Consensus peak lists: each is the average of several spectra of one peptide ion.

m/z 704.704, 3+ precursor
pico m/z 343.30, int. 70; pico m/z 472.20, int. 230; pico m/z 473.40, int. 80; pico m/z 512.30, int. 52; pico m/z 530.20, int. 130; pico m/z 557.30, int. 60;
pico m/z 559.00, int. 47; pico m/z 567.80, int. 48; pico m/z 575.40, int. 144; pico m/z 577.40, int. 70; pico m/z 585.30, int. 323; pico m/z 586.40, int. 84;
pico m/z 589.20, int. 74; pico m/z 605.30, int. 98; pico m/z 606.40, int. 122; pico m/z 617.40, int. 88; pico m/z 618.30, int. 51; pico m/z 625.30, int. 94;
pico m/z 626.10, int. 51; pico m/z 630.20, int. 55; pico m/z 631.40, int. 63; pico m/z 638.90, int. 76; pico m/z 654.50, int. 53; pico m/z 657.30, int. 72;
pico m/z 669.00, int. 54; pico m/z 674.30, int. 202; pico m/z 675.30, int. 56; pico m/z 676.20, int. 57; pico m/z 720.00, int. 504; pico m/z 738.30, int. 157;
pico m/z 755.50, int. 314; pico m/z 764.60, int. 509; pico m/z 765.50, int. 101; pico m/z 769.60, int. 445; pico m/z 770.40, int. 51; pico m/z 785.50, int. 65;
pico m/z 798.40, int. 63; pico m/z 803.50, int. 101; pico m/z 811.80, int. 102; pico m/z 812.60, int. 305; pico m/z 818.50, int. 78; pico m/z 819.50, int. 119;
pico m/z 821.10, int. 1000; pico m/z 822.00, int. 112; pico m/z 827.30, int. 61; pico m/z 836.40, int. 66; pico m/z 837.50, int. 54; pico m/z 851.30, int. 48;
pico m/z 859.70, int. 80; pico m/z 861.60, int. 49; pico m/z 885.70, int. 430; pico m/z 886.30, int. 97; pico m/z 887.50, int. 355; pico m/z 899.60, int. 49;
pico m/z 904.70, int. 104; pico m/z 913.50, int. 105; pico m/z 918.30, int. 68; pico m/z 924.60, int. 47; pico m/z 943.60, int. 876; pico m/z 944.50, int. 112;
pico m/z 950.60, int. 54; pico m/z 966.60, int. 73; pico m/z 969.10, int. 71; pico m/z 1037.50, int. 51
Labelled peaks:
343.30 y3 +PAR
472.20 y4 +E
585.30 y5 +L
755.50 y7 +GL
720.00 y14^2
769.60 y15^2 +V
575.40 b5
674.30 b6 +V
943.60 b9 +GPD
764.60 b15^2
821.10 b16^2 +L
885.70 b17^2 +E
557.30 b5-18
473.40 y4 isotope
675.30 b6 isotope
944.50 b9 isotope
Potential peptides: {"VFQSLVGPDLDADGLLEPAR": "90%"}
Mods: none | Molecular formula: C94H150N24O31 | Monoisotopic mass: 2111.0899 Da | Intensity explained: 56% | Backbone bonds with an ion: 7 of 19 | From protein: Ribosomal RNA small subunit methyltransferase J (rsmJ, P68567) | Order not fixed by the main ion series: V1-L5, G7-D9, L10-D13, G14-L15, P18-R20

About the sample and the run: Origin (species): Escherichia coli. Method used for fragmentation: CID. Fragment tolerance: 0.5 m/z.